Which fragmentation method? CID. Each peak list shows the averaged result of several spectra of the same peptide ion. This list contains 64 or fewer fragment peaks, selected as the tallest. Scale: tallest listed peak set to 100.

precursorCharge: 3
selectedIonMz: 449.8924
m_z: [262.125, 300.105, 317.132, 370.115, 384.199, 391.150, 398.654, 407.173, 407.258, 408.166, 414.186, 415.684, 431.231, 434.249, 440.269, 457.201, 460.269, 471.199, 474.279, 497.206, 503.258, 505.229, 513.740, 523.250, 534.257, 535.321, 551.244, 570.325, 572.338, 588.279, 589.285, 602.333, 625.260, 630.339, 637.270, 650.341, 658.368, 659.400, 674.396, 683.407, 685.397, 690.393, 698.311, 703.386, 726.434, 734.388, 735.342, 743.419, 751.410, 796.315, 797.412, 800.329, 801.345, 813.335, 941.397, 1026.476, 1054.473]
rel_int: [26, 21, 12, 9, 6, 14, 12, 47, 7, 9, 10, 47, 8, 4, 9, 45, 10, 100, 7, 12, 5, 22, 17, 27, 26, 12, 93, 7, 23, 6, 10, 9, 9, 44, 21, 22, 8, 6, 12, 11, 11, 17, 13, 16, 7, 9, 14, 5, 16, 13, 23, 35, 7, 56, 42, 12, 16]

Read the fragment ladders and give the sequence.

The precursor at m/z 449.8924, charge 3+, has a neutral mass of 1346.655 Da.

From a start of water plus a proton (19.018), the y ions read from the C-terminal end:
y? 407.258: +388.240 = a gap, not read here
y? 535.321: +128.063 = Q
y? 650.341: +115.020 = D
y? 797.412: +147.071 = F
The whole peptide (MH+) lies 550.25 above the last y ion, matching a gap, not read here

b series from the N-terminal end, starting value H+ (1.007):
b? 317.132: +316.125 = a gap, not read here
b? 414.186: +97.054 = P
b? 551.244: +137.058 = H
b? 698.311: +147.067 = F
b? 813.335: +115.024 = D
b? 941.397: +128.062 = Q
b? 1054.473: +113.076 = L/I
Gap between the last b ion and the whole peptide (MH+, less water): 275.18 = a gap that fits F + K (order open)

That gives {316.125}PHFDQL{275.18}; these steps do not settle the rest. L is written for L/I.

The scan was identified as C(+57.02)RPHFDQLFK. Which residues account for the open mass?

316.125 Da is C(+57.02)R, whose residues add up to 316.132.
275.18 Da is FK, whose residues add up to 275.163.
The peptide's calculated mass is 1346.655 Da.

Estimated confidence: firm, 99%
Assigned peaks:
300.105  b2-NH3
317.132  b2
391.150  internal FDQ
398.654  b6-NH3²⁺
407.173  b6²⁺
407.258  y3
414.186  b3
471.199  b7²⁺
497.206  internal PHFD
523.250  a4
535.321  y4
551.244  b4
625.260  internal PHFDQ
650.341  y5
698.311  b5
796.315  b6-NH3
797.412  y6
813.335  b6
941.397  b7
1026.476  a8
1054.473  b8